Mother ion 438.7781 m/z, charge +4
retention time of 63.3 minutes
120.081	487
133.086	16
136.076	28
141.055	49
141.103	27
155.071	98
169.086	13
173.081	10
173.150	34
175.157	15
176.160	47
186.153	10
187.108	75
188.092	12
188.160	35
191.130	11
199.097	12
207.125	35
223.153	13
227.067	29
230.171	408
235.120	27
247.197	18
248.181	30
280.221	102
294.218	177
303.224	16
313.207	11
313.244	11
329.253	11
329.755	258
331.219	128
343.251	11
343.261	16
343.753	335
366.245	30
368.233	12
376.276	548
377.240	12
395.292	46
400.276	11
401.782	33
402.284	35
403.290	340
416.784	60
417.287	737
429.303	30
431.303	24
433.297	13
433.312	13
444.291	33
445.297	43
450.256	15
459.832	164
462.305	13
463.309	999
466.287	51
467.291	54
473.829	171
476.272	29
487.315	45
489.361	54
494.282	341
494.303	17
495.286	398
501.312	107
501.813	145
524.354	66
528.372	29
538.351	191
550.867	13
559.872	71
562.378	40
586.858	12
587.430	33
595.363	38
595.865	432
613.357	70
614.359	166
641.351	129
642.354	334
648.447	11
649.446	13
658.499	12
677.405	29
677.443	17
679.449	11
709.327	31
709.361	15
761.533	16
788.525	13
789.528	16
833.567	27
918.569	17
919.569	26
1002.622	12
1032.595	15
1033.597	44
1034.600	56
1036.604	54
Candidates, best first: {"[TMT6plex]-K[TMT6plex]VFIEDVSK[TMT6plex]": "99%"}
PTMs: a TMT 6/10/11-plex tag on the N-terminus, a TMT 6/10/11-plex tag on K1 and a TMT 6/10/11-plex tag on K9 | Elemental formula: C73[13C]12H141N14[15N]3O21 | Mass error: +1.8 ppm | Protein match: Argininosuccinate synthase (Ass1, P16460) | Protein positions: 58-66 | Precursor neutral mass: 1751.083 Da | Order taken from the database: none
Explained peaks: immonium F 120.081; int. VS 187.108; y2-18^2+ 223.153; tag ion 230.171; b1^2+ 294.218; b2^2+ 343.753; y1 376.276; b3^2+ 417.287; y2-18 445.297; y2 463.309; b4^2+ 473.829; b5^2+ 538.351; y3 562.378; b6-18^2+ 586.858; b1 587.430; b6^2+ 595.865; a2 658.499; y4 677.405; b3 833.567

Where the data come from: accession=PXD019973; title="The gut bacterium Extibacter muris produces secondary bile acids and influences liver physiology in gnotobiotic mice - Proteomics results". Organism of origin: Mus musculus. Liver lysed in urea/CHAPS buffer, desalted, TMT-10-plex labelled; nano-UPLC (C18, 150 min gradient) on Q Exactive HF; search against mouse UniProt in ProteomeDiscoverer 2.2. The sample: material: liver. Enzyme used for proteolysis: trypsin. The peptides were measured on Q Exactive HF.